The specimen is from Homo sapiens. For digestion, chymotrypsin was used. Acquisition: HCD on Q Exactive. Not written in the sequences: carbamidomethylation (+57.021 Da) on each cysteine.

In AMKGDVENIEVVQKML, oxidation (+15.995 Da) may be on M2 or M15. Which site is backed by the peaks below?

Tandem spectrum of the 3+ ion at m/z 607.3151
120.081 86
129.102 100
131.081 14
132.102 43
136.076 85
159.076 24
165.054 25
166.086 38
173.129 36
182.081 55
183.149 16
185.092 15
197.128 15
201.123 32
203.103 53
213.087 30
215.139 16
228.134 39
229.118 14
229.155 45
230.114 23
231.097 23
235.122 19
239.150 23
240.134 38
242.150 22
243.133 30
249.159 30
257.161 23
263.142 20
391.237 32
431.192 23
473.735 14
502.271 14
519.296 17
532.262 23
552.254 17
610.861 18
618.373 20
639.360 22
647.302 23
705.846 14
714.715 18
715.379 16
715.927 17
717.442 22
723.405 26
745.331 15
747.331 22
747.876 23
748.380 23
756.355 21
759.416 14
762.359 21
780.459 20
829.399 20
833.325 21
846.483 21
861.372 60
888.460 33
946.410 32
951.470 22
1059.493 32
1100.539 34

Take y3 at 391.237, b8(2+) at 431.192 and b8 at 861.372: this evidence fits M2 and not M15. The modification resides on M2; written in full, AM[Oxidation]KGDVENIEVVQKML.

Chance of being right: 0.99
Fragment matches:
132.10 y1
263.14 y2
391.24 y3
431.19 b8(2+)
502.27 y4-NH3
519.30 y4
552.25 b10(2+)
618.37 y5
717.44 y6
747.33 b7
846.48 y7
861.37 b8